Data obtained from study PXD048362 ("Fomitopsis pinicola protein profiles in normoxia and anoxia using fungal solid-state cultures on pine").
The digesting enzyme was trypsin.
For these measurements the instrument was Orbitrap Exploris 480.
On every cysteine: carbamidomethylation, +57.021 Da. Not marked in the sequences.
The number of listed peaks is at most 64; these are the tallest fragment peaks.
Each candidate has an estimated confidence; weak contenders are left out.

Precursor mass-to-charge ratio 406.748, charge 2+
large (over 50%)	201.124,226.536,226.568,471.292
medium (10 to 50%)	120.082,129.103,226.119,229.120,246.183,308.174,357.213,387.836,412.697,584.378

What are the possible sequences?
DLLPQVK
Match confidence: 0.98

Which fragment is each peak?
246.183 is y(2) | 471.292 is y(4) | 584.378 is y(5) | 229.120 is b(2) | 129.103 is y(1)-H2O | 357.213 is y(3)-NH3 | 201.124 is a(2) | 226.119 is int(PQ)